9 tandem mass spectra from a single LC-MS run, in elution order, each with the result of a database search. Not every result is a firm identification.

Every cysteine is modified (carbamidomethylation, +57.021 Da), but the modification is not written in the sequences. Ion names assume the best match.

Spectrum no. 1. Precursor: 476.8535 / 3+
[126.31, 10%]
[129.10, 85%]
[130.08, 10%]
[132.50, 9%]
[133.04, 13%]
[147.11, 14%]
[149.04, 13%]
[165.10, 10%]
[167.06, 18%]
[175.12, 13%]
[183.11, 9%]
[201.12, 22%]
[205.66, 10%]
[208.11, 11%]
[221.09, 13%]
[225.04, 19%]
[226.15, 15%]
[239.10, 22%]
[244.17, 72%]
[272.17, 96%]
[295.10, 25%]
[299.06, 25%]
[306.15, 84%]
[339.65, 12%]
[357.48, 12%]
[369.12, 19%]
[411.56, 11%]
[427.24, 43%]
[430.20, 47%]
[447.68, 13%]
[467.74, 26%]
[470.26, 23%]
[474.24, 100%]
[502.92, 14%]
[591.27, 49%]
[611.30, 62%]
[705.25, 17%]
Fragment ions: y1-H2O (129.10), imm. C(cam) (133.04), y1 (147.11), y2-H2O (226.15), y2 (244.17), b4 (430.20), y4 (470.26)
Potential peptides:
1. GRSECDSS[Phospho]PEPK 0.65
2. GRSECDS[Phospho]SPEPK 0.20

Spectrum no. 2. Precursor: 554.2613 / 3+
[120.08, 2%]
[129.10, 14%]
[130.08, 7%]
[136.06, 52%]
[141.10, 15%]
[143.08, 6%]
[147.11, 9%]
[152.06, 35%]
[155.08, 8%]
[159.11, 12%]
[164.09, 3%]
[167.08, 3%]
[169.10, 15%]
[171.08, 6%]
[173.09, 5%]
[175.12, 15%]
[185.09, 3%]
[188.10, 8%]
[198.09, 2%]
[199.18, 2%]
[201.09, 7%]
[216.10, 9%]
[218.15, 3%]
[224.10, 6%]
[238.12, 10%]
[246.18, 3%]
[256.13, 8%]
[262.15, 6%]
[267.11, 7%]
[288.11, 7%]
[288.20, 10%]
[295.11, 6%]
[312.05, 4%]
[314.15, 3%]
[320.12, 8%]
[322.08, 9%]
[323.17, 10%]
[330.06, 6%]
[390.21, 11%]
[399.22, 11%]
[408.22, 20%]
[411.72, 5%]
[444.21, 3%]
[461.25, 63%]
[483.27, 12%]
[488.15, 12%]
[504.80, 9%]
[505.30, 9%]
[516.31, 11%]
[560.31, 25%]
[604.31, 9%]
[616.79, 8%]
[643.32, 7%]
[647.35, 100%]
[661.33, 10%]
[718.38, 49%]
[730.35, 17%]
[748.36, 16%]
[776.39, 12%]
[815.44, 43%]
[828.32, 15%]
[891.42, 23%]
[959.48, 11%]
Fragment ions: int(PA-CO) (141.10), b2 (155.08), int(PS-H2O) (167.08), int(PA) (169.10), y1 (175.12), int(PS) (185.09), int(QS-CO) (188.10), int(QS-H2O) (198.09), int(QS) (216.10), b3-H3PO4 (224.10), int(SPA-H2O) (238.12), int(SPA) (256.13), y2 (262.15), b3 (322.08), y8-H2O++ (399.22), y8++ (408.22), y4 (461.25), b5-H2O (488.15), y5 (560.31), b7-H3PO4 (604.31), y6 (647.35), b8-H3PO4 (661.33), y7 (718.38), b9-H3PO4 (748.36), y8 (815.44), b9-H2O (828.32), y10 (959.48)
Potential peptides:
1. GPS[Phospho]PSPVGSPASVAQSR 0.90
2. GPSPS[Phospho]PVGSPASVAQSR 0.10
Theoretical neutral mass: 1659.7618 Da | Error: +0.2 ppm | Matched intensity: 59% | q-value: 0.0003 | Residues whose order the peaks leave open: G1-P2, P4-V7, G8-S9, A14-Q15

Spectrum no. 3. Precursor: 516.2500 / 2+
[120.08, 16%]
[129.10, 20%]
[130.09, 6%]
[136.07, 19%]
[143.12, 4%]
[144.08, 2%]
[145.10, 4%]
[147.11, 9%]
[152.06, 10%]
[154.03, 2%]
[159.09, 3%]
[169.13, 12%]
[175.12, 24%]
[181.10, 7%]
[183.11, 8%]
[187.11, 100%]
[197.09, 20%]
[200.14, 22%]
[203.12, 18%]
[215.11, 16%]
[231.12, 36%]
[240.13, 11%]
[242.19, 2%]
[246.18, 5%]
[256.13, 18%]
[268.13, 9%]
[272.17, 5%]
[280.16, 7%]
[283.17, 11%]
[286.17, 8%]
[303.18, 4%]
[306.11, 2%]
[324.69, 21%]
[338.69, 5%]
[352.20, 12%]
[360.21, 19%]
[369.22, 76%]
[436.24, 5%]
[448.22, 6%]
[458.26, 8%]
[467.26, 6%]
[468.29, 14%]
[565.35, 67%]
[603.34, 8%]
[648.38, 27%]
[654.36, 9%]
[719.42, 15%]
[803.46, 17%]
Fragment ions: y1 (175.12), a2 (187.11), b2-H2O (197.09), b3-H2O (268.13), y2 (272.17), y5++ (283.17), y6-H3PO4++ (324.69), y3-NH3 (352.20), y7-H3PO4++ (360.21), y3 (369.22), parent-H3PO4++ (467.26), y4 (468.29), y5 (565.35), y6-H3PO4 (648.38), y7-H3PO4 (719.42)
Potential peptides:
1. [Acetyl]-ATAT[Phospho]PVPPR 0.99
Theoretical neutral mass: 1030.4849 Da | Error: +0.6 ppm | Matched intensity: 57% | Residues whose order the peaks leave open: A1-T4

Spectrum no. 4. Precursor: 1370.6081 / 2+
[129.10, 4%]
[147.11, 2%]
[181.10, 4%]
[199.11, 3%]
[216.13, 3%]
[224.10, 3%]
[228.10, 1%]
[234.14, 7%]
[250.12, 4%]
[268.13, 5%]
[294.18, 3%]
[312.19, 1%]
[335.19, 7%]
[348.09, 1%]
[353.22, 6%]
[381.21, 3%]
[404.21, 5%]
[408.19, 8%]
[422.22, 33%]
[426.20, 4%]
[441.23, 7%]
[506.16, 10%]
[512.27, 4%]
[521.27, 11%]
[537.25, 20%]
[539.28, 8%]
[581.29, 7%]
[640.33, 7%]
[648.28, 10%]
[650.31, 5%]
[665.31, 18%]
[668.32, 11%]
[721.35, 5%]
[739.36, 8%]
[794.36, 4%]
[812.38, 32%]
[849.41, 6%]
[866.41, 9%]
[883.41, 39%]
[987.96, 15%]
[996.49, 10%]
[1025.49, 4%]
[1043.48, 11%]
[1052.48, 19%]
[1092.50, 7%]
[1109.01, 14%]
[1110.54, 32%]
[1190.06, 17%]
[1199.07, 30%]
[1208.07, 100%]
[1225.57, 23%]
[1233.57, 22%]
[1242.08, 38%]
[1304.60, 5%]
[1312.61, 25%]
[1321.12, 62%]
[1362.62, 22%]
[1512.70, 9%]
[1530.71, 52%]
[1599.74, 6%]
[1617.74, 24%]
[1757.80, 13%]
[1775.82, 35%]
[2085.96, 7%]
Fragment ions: y1-H2O (129.10), y1 (147.11), int(PT-H2O) (181.10), int(PT) (199.11), y2-H2O (216.13), b3-H3PO4 (228.10), y2 (234.14), int(PTI-H2O) (294.18), int(PTI) (312.19), y3 (335.19), y4-H2O (404.21), y4 (422.22), b5-H3PO4 (426.20), int(PTIE) (441.23), b5-H2O (506.16), int(PTIEA) (512.27), y5 (537.25), b6-H3PO4 (539.28), int(PTIEAQ) (640.33), y6-NH3 (648.28), y6 (665.31), b7-H3PO4 (668.32), b8-H3PO4 (739.36), y7-H2O (794.36), y7 (812.38), y8 (883.41), y19++ (987.96), y9 (996.49), b11-H3PO4 (1025.49), y20-H2O++ (1043.48), y20++ (1052.48), y21++ (1109.01), y10 (1110.54), y23-H2O++ (1199.07), y23++ (1208.07), y11 (1225.57), y12 (1362.62), y14-H2O (1512.70), y14 (1530.71), y15-H2O (1599.74), y15 (1617.74), y17-H2O (1757.80), y17 (1775.82), y20-H2O (2085.96)
Potential peptides:
1. SAS[Phospho]PTIEAQGTSPAHDNIAFQDSTSK 0.90
2. SASPT[Phospho]IEAQGTSPAHDNIAFQDSTSK 0.10
Theoretical neutral mass: 2739.2025 Da | Error: -0.3 ppm | Matched intensity: 73% | Residues whose order the peaks leave open: S1-S3, P4-T5, A8-Q9, G10-T11, P13-A14

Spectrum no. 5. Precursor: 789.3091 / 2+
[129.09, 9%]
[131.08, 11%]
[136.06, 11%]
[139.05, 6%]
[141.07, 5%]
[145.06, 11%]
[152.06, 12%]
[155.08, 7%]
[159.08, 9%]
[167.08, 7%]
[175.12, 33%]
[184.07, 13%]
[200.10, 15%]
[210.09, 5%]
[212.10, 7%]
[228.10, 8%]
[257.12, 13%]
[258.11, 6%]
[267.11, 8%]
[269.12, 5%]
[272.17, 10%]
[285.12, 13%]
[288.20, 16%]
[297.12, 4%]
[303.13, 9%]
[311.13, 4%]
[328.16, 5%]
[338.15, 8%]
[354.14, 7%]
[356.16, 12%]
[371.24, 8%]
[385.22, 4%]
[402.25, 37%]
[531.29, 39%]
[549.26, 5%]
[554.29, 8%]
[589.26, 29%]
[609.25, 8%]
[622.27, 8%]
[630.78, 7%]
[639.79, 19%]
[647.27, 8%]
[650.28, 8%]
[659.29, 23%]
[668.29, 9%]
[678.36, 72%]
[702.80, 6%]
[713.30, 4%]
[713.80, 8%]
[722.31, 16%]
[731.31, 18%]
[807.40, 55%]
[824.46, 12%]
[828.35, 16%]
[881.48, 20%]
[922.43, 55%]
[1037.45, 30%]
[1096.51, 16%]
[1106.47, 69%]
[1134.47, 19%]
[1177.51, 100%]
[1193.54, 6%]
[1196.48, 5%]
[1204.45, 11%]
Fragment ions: int(GT-CO) (131.08), int(GT-H2O) (141.07), b2 (145.06), int(GT) (159.08), y1 (175.12), b3-H2O (184.07), b4-H2O (285.12), y2 (288.20), b4 (303.13), b5-H2O (356.16), y3-NH3 (385.22), y3 (402.25), y4 (531.29), y10-H3PO4++ (589.26), y11-H3PO4++ (639.79), y12-H3PO4++ (668.29), y5 (678.36), y6 (807.40), y7 (922.43), y8 (1037.45), y9-H3PO4 (1106.47), y10-H3PO4 (1177.51), y9 (1204.45)
Potential peptides:
1. GSGTAS[Phospho]DDEFENLR 0.99
Theoretical neutral mass: 1576.6043 Da | Error: -0.4 ppm | Matched intensity: 63% | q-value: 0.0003 | Residues whose order the peaks leave open: G1-S2, G3-T4

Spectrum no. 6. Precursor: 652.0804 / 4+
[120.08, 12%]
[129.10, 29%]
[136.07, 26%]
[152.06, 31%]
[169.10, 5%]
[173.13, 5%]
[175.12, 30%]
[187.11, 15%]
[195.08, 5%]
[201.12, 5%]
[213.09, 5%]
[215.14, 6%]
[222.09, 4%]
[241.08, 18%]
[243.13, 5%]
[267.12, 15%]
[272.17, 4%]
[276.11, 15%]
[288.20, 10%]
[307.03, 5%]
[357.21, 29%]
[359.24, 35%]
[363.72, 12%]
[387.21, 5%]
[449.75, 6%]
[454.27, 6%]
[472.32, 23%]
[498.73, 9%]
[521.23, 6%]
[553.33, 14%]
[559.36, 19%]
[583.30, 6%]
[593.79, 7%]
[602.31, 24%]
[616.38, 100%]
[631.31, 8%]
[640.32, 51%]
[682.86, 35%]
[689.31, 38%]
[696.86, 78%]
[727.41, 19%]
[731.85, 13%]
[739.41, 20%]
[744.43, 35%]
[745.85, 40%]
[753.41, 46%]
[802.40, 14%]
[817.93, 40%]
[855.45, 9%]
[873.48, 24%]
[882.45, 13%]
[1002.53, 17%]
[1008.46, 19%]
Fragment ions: int(PA) (169.10), int(SI-CO) (173.13), y1 (175.12), int(SI) (201.12), int(DP) (213.09), int(LE-CO) (215.14), int(LE) (243.13), y2 (288.20), b3 (357.21), y3 (359.24), y7-H2O++ (363.72), b4 (454.27), y4 (472.32), y5 (559.36), b11-H3PO4++ (583.30), y6 (616.38), b12-H3PO4++ (640.32), b12++ (689.31), b13-H3PO4++ (696.86), y7-NH3 (727.41), y7 (744.43), b13++ (745.85), b14-H3PO4++ (753.41), b14++ (802.40), b15-H3PO4++ (817.93), y8 (873.48), b16-H3PO4++ (882.45), y9 (1002.53)
Potential peptides:
1. KLDPAQS[Phospho]ASRENLLEEQGSIALR 0.70
2. KLDPAQSAS[Phospho]RENLLEEQGSIALR 0.25

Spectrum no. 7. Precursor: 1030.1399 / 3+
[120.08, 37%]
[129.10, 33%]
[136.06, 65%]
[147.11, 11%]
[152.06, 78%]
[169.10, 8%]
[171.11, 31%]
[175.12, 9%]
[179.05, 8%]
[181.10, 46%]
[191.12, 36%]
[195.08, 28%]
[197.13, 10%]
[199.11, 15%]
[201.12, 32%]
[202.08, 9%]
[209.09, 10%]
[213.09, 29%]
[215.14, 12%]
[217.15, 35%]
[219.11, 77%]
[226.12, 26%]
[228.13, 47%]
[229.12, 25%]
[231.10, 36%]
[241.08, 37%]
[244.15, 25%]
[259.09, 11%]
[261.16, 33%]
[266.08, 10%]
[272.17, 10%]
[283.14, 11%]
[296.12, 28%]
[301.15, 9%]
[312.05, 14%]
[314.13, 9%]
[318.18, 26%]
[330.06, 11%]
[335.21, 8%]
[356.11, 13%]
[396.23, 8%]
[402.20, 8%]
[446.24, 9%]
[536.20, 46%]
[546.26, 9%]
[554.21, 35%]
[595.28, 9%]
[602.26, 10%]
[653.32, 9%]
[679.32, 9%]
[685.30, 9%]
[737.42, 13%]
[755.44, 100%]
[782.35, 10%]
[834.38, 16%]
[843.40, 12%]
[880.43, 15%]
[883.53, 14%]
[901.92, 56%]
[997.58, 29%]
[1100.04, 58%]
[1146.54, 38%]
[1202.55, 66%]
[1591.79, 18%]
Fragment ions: y1-H2O (129.10), y1 (147.11), a2 (231.10), b2-H2O (241.08), b2 (259.09), y2 (261.16), int(PGQ) (283.14), int(DPT-H2O) (296.12), int(SVN) (301.15), int(DPT) (314.13), b3-H2O (356.11), b5-H2O (554.21), b6 (685.30), y7 (755.44), y8 (883.53), y16++ (901.92), y9 (997.58), y21++ (1202.55)
Potential peptides:
1. EEDPTLTEEEISAMY[Phospho]SSVNKPGQLVNK 0.75
2. EEDPTLTEEEISAMYS[Phospho]SVNKPGQLVNK 0.10

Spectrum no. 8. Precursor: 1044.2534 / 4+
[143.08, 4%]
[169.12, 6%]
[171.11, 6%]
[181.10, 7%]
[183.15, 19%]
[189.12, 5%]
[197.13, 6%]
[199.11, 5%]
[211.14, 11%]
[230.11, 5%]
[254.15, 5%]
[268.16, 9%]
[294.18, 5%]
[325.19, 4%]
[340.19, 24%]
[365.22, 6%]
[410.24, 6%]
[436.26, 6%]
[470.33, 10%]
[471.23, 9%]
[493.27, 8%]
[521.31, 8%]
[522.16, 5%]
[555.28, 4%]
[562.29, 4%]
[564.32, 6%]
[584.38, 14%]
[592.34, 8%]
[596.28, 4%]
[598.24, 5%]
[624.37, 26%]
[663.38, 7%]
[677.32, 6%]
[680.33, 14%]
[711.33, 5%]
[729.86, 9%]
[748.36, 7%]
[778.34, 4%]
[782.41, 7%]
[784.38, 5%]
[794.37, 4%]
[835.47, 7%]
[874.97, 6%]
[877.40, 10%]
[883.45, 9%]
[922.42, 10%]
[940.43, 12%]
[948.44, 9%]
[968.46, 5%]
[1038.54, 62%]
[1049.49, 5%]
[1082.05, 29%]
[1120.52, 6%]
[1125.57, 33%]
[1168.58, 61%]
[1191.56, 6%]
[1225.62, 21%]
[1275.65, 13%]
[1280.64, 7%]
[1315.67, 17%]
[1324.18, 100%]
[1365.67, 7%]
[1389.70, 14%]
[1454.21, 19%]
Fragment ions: int(VGP) (254.15), int(NPL) (325.19), int(PIE) (340.19), y4 (470.33), int(PIEM) (471.23), b5-H2O (522.16), y5 (584.38), y16++ (874.97), y25+++ (883.45), y19++ (1038.54), y20++ (1082.05), y21++ (1125.57), b12-H3PO4 (1168.58), y23++ (1225.62), y25-H2O++ (1315.67)
Potential peptides:
1. SSS[Phospho]PTSSLTQPIEMPTLSSSPTEERPTVGPGQQDNPLLK 0.25
2. S[Phospho]SSPTSSLTQPIEMPTLSSSPTEERPTVGPGQQDNPLLK 0.15
3. SS[Phospho]SPTSSLTQPIEMPTLSSSPTEERPTVGPGQQDNPLLK 0.05

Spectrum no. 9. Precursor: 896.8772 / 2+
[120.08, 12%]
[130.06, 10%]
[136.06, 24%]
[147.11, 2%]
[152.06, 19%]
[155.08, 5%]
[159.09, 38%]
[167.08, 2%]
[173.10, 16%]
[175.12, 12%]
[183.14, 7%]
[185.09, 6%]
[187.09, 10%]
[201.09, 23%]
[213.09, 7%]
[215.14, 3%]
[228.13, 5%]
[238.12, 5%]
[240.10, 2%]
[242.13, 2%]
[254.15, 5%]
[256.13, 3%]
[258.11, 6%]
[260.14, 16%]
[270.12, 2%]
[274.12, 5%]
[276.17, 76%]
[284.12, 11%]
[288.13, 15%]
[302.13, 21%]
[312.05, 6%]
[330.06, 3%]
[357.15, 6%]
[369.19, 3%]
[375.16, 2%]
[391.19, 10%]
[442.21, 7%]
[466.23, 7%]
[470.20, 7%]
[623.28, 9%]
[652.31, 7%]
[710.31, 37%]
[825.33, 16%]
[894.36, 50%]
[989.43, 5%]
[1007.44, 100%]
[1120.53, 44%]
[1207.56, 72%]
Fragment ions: imm. W (159.09), y1 (175.12), b2 (201.09), int(TW-CO) (260.14), int(TW-H2O) (270.12), int(WS) (274.12), y2 (276.17), b3-H2O (284.12), int(TW) (288.13), b3 (302.13), int(TWS-H2O) (357.15), int(TWS) (375.16), y3 (391.19), b4-H2O (470.20), y5 (623.28), y6 (710.31), y7 (825.33), y8-H3PO4 (894.36), y9-H3PO4 (1007.44), y10-H3PO4 (1120.53), y11-H3PO4 (1207.56)
Potential peptides:
1. AETWSLLS[Phospho]DSTMDTR 0.99
Theoretical neutral mass: 1791.7386 Da | Error: +0.7 ppm | Matched intensity: 75% | Residues whose order the peaks leave open: A1-E2, W4-S8, T11-M12

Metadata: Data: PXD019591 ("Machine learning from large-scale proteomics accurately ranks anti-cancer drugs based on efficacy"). The material is from Homo sapiens. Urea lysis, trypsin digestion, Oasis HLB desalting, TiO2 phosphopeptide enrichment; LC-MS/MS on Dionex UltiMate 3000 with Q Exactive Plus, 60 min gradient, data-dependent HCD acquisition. Sample conditions: material: cancer cell line. Proteins were digested with trypsin. Spectrometer: Q Exactive Plus.